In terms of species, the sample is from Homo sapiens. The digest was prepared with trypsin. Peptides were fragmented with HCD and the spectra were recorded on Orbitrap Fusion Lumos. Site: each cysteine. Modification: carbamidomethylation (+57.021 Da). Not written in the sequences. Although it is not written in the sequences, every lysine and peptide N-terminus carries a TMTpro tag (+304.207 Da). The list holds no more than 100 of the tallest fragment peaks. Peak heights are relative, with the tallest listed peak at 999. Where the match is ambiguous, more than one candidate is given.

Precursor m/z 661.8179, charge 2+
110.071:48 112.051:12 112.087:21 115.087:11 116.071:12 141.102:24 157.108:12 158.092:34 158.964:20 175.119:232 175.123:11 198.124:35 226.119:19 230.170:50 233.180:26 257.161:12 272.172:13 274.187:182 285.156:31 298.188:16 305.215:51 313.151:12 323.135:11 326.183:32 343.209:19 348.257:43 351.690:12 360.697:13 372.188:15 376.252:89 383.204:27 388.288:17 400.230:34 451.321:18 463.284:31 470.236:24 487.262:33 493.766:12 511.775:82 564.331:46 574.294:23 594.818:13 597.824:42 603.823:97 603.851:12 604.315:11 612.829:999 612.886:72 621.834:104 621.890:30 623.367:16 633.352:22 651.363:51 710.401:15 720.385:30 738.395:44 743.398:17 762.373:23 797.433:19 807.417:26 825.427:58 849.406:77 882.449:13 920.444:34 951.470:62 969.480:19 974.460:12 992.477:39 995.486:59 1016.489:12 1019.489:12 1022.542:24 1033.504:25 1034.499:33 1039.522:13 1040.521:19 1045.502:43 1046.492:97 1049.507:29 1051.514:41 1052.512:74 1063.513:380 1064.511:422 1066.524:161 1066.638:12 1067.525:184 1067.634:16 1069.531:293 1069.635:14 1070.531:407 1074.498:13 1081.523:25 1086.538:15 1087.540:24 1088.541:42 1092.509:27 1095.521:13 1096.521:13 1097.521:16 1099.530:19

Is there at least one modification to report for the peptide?
Yes. To be listed: phosphorylation on S8.

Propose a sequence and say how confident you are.
ASTSSSGS(ph)VR - 99%

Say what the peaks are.
y(1) = 175.119; y(2) = 274.187; b(1) = 376.252; b(2) = 463.284; b(3) = 564.331; b(4) = 651.363; b(5) = 738.395; b(6) = 825.427; b(7) = 882.449; y(1)-H2O = 157.108; y(1)-NH3 = 158.092; y(2)-NH3 = 257.161; y(3)-H3PO4 = 343.209; y(4)-H3PO4 = 400.230; y(5)-H3PO4 = 487.262; y(6)-H3PO4 = 574.294; y(8)-H3PO4 = 762.373; y(9)-H3PO4 = 849.406; b(4)-H2O = 633.352; b(5)-H2O = 720.385; b(6)-H2O = 807.417; b(8)-H3PO4 = 951.470; a(1) = 348.257; a(4) = 623.367; a(5) = 710.401; a(6) = 797.433; prec-H3PO4^2+ = 612.829; Imm-R-NH3 = 112.087; cleaved tag = 305.215

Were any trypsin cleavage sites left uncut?
No missed sites.